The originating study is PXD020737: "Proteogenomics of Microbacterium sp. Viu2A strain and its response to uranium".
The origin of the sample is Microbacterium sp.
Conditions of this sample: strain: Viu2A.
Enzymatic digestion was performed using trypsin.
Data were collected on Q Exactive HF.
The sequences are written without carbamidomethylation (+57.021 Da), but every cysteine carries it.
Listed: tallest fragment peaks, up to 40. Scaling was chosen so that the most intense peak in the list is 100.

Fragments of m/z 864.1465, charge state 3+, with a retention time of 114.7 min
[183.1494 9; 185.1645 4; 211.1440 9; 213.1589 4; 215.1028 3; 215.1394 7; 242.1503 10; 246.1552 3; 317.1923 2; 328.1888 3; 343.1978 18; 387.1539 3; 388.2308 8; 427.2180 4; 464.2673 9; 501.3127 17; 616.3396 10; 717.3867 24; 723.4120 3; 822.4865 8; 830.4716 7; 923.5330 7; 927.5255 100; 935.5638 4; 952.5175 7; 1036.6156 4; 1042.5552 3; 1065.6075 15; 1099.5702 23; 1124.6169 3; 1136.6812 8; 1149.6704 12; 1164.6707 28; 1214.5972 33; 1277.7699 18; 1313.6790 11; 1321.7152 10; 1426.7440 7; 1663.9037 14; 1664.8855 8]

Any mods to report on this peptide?
The answer is no.

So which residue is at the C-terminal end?
That is arginine (R).

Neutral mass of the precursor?
Neutral mass: 2589.418 Da; formula: (m/z − 1.00728) × 3.

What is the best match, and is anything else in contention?
GAITPGLRADLVLVDGDPLTDIAAAR (confidence 99%)

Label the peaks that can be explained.
  927.5255 y9
  1214.5972 y12
  1164.6707 b12
  717.3867 y7
  1099.5702 y11
  343.1978 b4
  1277.7699 b13
  501.3127 y5
  1065.6075 b11
  1663.9037 b17
  1313.6790 y13
  616.3396 y6
  242.1503 b3
  183.1494 int(PL-CO)
  211.1440 int(PL)
  464.2673 y9²⁺
  388.2308 y4
  1136.6812 a12
  215.1394 int(IT)
  830.4716 y8
  952.5175 b10
  1426.7440 y14
  427.2180 int(DPLT)
  185.1645 int(LV-CO)
  213.1589 int(LV)
  1124.6169 y22²⁺
  246.1552 y2
  1042.5552 y10
  215.1028 int(VD)
  328.1888 int(DLV)
  317.1923 y3

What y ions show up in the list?
y2, y3, y4, y5, y6, y7, y8, y9, y10, y11, y12, y13, y14 and y22.